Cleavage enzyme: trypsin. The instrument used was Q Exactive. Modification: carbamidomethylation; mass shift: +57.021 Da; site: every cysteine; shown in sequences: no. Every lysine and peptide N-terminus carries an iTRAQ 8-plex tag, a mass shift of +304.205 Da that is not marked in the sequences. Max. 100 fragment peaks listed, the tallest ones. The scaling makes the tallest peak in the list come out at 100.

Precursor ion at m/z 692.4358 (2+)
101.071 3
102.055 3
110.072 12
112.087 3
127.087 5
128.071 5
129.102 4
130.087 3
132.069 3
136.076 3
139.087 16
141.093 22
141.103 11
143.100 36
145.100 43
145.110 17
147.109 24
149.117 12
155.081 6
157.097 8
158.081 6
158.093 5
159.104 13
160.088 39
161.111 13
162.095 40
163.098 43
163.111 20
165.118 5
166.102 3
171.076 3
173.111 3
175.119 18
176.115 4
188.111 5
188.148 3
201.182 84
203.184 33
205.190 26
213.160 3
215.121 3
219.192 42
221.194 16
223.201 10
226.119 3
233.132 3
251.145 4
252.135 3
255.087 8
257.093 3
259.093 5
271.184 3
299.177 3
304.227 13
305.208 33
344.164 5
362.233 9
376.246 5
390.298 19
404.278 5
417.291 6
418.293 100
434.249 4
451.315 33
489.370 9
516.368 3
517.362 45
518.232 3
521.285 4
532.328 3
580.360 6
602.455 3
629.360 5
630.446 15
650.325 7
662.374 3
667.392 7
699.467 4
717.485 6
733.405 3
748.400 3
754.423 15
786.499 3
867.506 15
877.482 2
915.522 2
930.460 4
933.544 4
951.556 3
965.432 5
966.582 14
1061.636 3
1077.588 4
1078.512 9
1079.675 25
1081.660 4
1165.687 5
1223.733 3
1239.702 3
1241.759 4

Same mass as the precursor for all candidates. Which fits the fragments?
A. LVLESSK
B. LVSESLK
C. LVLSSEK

C fits best.

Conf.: secure
Peak identities: [(102.055, "E immonium"), (390.298, "a(1)"), (418.293, "b(1)"), (451.315, "y(1)"), (489.370, "a(2)"), (517.362, "b(2)"), (580.360, "y(2)"), (602.455, "a(3)"), (630.446, "b(3)"), (667.392, "y(3)"), (699.467, "b(4)-H2O"), (717.485, "b(4)"), (754.423, "y(4)"), (786.499, "b(5)-H2O"), (867.506, "y(5)"), (933.544, "b(6)"), (966.582, "y(6)")]
Probable second peptide in the scan: LAEDEAFQR, charge 2, m/z 691.86; its peaks: y(1) 175.119, y(4) 521.285, y(5) 650.325, b(4) 733.405, y(8) 965.432